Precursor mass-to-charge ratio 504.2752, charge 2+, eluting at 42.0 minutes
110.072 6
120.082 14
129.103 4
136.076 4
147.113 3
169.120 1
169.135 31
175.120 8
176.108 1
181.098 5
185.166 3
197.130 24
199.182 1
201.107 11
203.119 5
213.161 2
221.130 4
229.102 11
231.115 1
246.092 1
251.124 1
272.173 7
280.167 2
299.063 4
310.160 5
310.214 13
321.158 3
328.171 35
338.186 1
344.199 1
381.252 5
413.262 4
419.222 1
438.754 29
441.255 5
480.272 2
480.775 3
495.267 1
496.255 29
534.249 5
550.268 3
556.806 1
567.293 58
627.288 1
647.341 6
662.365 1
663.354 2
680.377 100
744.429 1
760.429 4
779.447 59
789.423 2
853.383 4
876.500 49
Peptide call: MPVLAGTYR
Confidence: 0.99
Mods: none | Monoisotopic mass: 1006.5270 Da | Precursor mass error: +8.8 ppm | Matched intensity: 84% | Bonds covered: 7 of 8 | Order taken from the database: G6-T7
Matched peaks:
- y6, 680.377
- y7, 779.447
- y5, 567.293
- y8, 876.500
- b3, 328.171
- internal PV-CO, 169.135
- y4, 496.255
- y8 2+, 438.754
- internal PV, 197.130
- internal PVL, 310.214
- b2, 229.102
- a2, 201.107
- y1, 175.120
- b4, 441.255
- internal PVLA, 381.252
- b3-H2O, 310.160
- immonium Y, 136.076
- a4, 413.262
- y2-NH3, 321.158
- internal VL-CO, 185.166
- y5-NH3, 550.268
- internal VL, 213.161
- y6-NH3, 663.354
- y2, 338.186
- precursor-H2O 2+, 495.267
- y6-H2O, 662.365

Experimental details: organism=Homo sapiens. The method of fragmentation was HCD.